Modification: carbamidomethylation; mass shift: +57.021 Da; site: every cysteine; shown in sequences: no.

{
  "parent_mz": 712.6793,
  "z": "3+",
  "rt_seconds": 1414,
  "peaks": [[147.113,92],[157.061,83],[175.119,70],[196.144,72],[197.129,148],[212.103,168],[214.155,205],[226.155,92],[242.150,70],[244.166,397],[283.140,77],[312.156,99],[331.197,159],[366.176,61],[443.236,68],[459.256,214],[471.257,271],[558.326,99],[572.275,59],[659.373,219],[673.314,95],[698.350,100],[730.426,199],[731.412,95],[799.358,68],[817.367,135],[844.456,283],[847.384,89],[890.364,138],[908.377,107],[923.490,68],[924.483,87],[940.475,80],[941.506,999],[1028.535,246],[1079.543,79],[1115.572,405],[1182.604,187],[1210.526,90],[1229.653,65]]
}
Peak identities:
mz,ion
147.113,y1 +K
244.166,y2 +P
331.197,y3 +S
459.256,y4 +Q
558.326,y5 +V
659.373,y6 +T
844.456,y8 +NA
941.506,y9 +P
471.257,y9(2+)
1028.535,y10 +S
1115.572,y11 +S
242.150,b2 +QI
908.377,b9
226.155,y2-H2O
923.490,y9-H2O
924.483,y9-NH3
312.156,b3-NH3
673.314,b7-H2O
890.364,b9-H2O
214.155,a2
212.103,int. PN
283.140,int. PNA
Rank 1: QISSSSTGCLSSPNATVQSPK
Chance of being right: 99%
Modified residues: only the fixed ones
Formula: C86H146N26O35S
Calculated monoisotopic mass: 2135.0165 Da
Precursor error: -0.2 ppm
Explained intensity: 72%
Backbone bonds with an ion: 12 of 20
Measured neutral mass: 2135.016 Da
Order taken from the database: Q1-I2, S3-C9, N14-A15

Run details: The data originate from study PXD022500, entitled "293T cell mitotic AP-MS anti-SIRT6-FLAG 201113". Biological source: Homo sapiens. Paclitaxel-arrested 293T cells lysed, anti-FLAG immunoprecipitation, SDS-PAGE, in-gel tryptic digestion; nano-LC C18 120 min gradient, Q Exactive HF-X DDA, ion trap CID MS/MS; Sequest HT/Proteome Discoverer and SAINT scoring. Digestion was done with trypsin. Fragment ions were generated by HCD.